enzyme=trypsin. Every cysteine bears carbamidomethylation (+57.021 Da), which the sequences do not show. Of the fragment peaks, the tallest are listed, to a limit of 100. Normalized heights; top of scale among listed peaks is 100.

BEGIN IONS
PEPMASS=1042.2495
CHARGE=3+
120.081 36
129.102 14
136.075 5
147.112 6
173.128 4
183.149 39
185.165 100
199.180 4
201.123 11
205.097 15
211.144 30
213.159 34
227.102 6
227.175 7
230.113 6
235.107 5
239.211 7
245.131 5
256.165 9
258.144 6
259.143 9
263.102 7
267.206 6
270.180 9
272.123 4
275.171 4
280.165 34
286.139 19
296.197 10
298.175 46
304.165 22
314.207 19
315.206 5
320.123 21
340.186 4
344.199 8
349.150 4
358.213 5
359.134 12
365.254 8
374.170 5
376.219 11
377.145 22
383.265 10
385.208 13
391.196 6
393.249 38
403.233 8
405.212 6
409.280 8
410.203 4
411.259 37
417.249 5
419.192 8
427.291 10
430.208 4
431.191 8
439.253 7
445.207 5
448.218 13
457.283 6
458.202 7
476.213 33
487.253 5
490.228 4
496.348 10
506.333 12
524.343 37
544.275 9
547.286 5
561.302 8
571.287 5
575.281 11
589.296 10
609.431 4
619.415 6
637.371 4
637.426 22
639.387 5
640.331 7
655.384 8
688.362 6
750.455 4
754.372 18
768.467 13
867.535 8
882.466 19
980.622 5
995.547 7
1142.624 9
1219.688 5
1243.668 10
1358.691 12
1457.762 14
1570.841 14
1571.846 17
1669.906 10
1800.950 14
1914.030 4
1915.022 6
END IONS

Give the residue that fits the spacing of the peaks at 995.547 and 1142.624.
The step is 147.077; phenylalanine (F) has residue mass 147.068 and matches it.

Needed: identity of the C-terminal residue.
Lysine (K)

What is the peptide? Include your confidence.
1. VIGDFGVPISILIMVLVDTFIKNTYTQK (prob. 99%)

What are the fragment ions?
147.11: y1, 275.17: y2, 376.22: y3, 640.33: y5, 754.37: y6, 882.47: y7, 995.55: y8, 1142.62: y9, 1243.67: y10, 1358.69: y11, 1457.76: y12, 1570.84: y13, 1669.91: y14, 1800.95: y15, 1914.03: y16, 213.16: b2, 270.18: b3, 385.21: b4, 589.30: b6, 688.36: b7, 129.10: y1-H2O, 258.14: y2-NH3, 571.29: b6-H2O, 185.17: a2, 561.30: a6, 280.17: internal-PIS-H2O, 286.14: internal-IGD, 296.20: internal-ISI-H2O, 298.18: internal-PIS, 304.17: internal-FGV, 314.21: internal-ISI, 320.12: internal-GDF, 344.20: internal-IMV, 358.21: internal-LIM, 377.15: internal-GDFG, 411.26: internal-PISI, 419.19: internal-DFGV, 427.29: internal-ISIL, 457.28: internal-LIMV, 524.34: internal-PISIL, 637.43: internal-PISILI, 120.08: immonium F, 136.08: immonium Y, 1571.85: y13 M+1, 1915.02: y16 M+1

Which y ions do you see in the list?
y1, y2, y3, y5, y6, y7, y8, y9, y10, y11, y12, y13, y14, y15 and y16.

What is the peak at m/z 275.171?
Peak at m/z 275.171, assigned y2: the last 2 residues (QK), charge 1+.